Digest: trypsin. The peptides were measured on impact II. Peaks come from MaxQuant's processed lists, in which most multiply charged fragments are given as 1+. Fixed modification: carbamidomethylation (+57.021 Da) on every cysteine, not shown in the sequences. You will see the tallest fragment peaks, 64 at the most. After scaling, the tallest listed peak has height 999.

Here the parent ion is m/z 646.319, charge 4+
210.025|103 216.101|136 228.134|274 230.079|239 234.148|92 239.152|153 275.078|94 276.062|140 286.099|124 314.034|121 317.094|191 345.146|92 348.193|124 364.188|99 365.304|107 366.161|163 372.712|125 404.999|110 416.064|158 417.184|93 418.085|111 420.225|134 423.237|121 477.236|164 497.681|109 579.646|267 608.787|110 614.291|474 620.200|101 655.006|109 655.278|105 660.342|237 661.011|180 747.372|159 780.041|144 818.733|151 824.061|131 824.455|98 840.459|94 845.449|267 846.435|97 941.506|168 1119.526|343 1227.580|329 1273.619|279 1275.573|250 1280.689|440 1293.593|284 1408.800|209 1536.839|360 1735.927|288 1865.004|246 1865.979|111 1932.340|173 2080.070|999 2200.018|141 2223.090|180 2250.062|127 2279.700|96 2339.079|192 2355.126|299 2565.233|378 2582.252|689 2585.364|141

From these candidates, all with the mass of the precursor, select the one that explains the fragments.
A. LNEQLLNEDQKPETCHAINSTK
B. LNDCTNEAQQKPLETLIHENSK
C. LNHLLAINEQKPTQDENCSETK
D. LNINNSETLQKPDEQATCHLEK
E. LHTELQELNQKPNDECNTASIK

B, namely LNDCTNEAQQKPLETLIHENSK.

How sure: 0.99
Assignments:
228.134 b2
234.148 y2
348.193 y3
364.188 y6^2
477.236 y4
614.291 y5
660.342 y17^3
747.372 y19^3
824.455 y14-NH3^2
840.459 y7
941.506 y8
1280.689 y11
1408.800 y12
1536.839 y13
1735.927 y15
1865.004 y16
2080.070 y18
2223.090 y19-NH3
2355.126 y20
2582.252 prec